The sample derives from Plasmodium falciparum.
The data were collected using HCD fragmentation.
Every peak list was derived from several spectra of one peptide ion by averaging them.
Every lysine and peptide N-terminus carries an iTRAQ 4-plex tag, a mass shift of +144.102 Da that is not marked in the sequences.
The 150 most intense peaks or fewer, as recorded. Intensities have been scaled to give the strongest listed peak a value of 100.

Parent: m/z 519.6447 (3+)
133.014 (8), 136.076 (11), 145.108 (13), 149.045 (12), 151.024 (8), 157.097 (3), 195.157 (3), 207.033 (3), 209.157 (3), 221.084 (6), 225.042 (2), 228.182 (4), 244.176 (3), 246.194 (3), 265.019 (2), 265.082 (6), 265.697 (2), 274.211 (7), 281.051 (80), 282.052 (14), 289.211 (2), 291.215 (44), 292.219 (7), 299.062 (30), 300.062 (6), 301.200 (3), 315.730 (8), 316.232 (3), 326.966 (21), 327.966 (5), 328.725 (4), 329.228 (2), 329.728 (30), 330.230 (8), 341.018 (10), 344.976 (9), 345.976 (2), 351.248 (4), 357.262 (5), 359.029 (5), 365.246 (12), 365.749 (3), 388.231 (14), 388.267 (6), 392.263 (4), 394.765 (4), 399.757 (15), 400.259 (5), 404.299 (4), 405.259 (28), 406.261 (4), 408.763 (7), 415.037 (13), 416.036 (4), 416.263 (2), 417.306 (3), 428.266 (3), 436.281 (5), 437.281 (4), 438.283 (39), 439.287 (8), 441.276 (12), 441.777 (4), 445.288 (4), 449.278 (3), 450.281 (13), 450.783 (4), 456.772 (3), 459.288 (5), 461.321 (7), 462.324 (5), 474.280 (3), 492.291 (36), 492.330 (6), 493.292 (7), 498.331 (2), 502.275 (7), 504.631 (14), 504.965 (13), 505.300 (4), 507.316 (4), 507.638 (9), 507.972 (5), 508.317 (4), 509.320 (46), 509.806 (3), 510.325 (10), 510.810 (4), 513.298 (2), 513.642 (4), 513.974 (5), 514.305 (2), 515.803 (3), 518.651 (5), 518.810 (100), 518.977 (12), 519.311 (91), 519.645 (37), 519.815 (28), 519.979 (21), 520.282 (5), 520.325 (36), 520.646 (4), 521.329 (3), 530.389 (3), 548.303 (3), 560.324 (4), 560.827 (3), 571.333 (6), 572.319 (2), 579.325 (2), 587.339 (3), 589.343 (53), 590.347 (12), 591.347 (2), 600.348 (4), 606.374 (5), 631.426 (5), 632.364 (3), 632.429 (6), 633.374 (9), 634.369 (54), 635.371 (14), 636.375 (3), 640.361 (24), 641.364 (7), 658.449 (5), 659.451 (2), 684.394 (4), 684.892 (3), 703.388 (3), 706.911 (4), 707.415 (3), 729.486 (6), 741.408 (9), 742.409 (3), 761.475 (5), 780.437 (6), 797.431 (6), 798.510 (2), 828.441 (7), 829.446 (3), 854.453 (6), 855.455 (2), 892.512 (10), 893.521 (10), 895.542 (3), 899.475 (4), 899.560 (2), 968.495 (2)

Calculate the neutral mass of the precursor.
The value is 1555.912 Da, the product of (m/z − 1.00728) and 3.

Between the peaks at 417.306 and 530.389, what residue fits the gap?
It works out to 113.083, which fits leucine or isoleucine (L/I) (residue mass 113.084).

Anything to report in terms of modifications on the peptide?
Nope.

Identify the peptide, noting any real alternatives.
KIQASTMAFK
Match probability: 0.99
Other candidates: none

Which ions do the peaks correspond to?
291.215 y(1), 438.283 y(2), 509.320 y(3), 640.361 y(4), 741.408 y(5), 828.441 y(6), 899.475 y(7), 417.306 b(1), 209.157 b(1)++, 530.389 b(2), 265.697 b(2)++, 658.449 b(3), 329.728 b(3)++, 729.486 b(4), 365.246 b(4)++, 408.763 b(5)++, 459.288 b(6)++, 560.324 b(8)++, 492.291 y(3)-NH3, 798.510 b(5)-H2O, 399.757 b(5)-H2O++, 899.560 b(6)-H2O, 450.281 b(6)-H2O++, 515.803 b(7)-H2O++, 513.642 prec-H2O+++, 513.974 prec-NH3+++, 519.645 prec+++, 145.108 cleaved tag, 292.219 y(1) isotope, 330.230 b(3)++ isotope, 365.749 b(4)++ isotope, 400.259 b(5)-H2O++ isotope, 439.287 y(2) isotope, 450.783 b(6)-H2O++ isotope, 493.292 y(3)-NH3 isotope, 510.325 y(3) isotope, 514.305 prec-NH3+++ isotope, 519.979 prec+++ isotope, 560.827 b(8)++ isotope, 641.364 y(4) isotope, 659.451 b(3) isotope, 742.409 y(5) isotope, 829.446 y(6) isotope

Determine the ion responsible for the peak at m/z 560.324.
The signal at m/z 560.324 is annotated b(8)++: the first 8 residues (KIQASTMA), charge 2+.

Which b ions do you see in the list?
b1, b2, b3, b4, b5, b6 and b8.

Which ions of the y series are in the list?
y1, y2, y3, y4, y5, y6 and y7.